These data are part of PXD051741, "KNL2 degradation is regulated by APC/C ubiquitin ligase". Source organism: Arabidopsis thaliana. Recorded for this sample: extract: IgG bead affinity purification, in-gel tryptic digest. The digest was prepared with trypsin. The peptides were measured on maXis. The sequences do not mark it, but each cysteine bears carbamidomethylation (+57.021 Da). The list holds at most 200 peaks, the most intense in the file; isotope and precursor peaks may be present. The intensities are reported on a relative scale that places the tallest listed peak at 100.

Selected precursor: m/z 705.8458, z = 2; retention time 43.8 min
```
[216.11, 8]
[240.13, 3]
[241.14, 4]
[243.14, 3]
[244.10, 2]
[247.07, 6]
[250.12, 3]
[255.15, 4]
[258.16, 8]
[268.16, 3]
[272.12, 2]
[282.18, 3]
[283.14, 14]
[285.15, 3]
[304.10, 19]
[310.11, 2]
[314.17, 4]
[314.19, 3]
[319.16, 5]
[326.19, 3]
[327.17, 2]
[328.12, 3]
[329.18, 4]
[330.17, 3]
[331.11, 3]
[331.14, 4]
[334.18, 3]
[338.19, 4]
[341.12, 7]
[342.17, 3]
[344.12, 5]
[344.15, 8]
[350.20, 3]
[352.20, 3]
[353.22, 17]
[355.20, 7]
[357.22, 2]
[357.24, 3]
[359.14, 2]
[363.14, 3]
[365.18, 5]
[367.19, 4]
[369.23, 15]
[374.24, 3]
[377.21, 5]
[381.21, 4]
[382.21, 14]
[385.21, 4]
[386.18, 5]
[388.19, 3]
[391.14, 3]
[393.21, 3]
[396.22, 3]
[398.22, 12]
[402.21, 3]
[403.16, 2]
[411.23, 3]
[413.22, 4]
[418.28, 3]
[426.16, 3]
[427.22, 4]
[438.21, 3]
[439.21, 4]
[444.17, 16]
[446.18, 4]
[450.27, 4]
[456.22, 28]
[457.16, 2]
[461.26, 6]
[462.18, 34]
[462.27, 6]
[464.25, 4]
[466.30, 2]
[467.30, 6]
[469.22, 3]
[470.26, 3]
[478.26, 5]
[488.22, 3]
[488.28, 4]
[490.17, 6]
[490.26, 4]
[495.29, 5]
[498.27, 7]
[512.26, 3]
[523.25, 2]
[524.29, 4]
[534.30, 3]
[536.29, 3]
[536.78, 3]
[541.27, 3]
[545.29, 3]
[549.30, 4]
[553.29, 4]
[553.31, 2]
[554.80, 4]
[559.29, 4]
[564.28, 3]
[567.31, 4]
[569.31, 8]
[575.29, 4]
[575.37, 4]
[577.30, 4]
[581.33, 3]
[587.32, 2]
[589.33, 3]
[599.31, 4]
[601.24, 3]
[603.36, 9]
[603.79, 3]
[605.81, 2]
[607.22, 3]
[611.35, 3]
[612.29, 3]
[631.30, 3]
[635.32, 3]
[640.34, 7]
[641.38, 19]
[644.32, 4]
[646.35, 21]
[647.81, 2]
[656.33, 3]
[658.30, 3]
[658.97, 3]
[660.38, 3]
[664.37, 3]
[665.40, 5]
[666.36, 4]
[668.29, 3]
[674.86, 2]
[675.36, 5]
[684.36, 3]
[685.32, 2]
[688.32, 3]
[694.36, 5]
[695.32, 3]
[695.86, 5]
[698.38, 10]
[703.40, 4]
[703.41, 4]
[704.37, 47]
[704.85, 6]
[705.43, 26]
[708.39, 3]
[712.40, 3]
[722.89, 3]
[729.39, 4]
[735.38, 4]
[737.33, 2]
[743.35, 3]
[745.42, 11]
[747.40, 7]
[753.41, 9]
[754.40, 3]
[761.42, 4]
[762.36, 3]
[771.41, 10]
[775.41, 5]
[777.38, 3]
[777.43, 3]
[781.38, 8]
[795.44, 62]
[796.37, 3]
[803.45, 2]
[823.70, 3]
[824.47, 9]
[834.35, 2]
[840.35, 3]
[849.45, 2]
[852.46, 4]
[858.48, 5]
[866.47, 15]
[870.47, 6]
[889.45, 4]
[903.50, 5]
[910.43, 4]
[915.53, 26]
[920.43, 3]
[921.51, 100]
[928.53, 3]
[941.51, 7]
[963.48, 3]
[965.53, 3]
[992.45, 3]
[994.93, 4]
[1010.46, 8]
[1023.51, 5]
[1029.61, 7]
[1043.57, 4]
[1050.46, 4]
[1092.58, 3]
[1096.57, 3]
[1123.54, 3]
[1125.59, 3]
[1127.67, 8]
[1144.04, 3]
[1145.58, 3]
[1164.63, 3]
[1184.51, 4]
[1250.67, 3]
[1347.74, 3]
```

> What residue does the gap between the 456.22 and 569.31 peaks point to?
Peak-to-peak difference 113.09; matches leucine or isoleucine (L/I), residue mass 113.08.

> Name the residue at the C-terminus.
K (lysine).

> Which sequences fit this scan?
  MDGWPALAIHGDK - almost certain

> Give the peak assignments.
y9 = 921.51, a4 = 462.18, y4 = 456.22, b3 = 304.10, int PALA = 353.22, int PALAIH = 603.36, y8 = 824.47, y5 = 569.31, y6 = 640.34, b4 = 490.17, y9++ = 461.26, b2 = 247.07, y9-H2O = 903.50, y3 = 319.16, int PAL = 282.18, y4-H2O = 438.21, int PALAI = 466.30, int HGD = 310.11